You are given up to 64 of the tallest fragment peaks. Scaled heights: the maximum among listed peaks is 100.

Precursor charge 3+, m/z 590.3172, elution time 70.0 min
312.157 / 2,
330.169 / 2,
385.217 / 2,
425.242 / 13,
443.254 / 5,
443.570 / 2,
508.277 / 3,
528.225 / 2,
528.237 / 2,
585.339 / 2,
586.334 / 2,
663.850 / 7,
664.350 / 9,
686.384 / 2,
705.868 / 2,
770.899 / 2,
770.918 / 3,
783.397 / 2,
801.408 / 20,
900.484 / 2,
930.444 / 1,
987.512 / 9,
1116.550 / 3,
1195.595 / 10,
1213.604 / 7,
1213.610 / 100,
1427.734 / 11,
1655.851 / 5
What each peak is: 385.22 = y3; 585.34 = y5; 686.38 = y6; 801.41 = y7; 900.48 = y8; 987.51 = y9; 1116.55 = y10; 1213.60 = y11; 663.85 = y12++; 1427.73 = y13; 770.92 = y14++; 1655.85 = y15; 443.25 = b4; 783.40 = y7-H2O; 1195.60 = y11-H2O; 705.87 = y13-NH3++; 425.24 = b4-H2O; 312.16 = int(DIT-H2O); 330.17 = int(DIT); 664.35 = y12++ iso1
Best candidate: LDITLPESVDTSITHK - high
Calculated mass: 1767.9254 Da
Cleavages seen: 12 of 15
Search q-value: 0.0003
Observed mass: 1767.930 Da
Order taken from the database: S12-I13, T14-K16

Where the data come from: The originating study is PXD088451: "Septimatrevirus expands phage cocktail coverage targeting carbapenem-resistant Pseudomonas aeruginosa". Protease for the digest: trypsin. Spectra were acquired on timsTOF HT.